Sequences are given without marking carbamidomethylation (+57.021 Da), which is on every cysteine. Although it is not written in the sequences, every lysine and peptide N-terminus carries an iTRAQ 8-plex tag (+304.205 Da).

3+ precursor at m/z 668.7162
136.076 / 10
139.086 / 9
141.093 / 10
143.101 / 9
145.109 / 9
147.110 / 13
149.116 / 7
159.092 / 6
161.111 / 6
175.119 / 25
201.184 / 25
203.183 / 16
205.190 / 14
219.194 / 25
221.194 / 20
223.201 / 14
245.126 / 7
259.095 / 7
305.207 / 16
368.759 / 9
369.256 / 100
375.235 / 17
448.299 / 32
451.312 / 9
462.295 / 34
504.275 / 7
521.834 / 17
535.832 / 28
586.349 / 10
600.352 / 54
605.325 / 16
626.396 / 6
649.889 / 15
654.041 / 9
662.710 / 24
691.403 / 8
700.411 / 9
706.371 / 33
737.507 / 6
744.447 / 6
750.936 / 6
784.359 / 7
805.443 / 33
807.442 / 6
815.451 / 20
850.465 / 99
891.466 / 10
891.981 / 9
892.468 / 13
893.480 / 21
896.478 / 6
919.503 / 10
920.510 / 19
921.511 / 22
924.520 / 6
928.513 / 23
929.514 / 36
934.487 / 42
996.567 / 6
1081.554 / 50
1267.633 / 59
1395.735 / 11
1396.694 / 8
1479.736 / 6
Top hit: KWFEVTTELSR - secure
Calculated mass: 2003.1301 Da; Precursor mass error: -1.7 ppm; Bond coverage: 9 of 10; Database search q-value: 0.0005; From protein: Uncharacterized protein (PTTT1_LOCUS10776, A0A8J9S4S7); Location: 110-120; Protein's organism: Phaeodactylum tricornutum; Order taken from the database: L9-S10
Annotation: 159.092 imm. W; 175.119 y1; 245.126 y2-NH3; 369.256 b1 2+; 375.235 y3; 462.295 b2 2+; 504.275 y4; 535.832 b3 2+; 600.352 b4 2+; 605.325 y5; 649.889 b5 2+; 662.710 parent-H2O 3+; 691.403 b6-H2O 2+; 700.411 b6 2+; 706.371 y6; 737.507 b1; 750.936 b7 2+; 805.443 y7; 815.451 b8 2+; 934.487 y8; 1081.554 y9; 1267.633 y10

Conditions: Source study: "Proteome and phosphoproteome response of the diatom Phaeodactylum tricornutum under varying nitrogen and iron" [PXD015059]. Organism of origin: Phaeodactylum tricornutum. The sample: material: cells. The proteins were cleaved with trypsin. Analysis was carried out on LTQ Orbitrap Velos.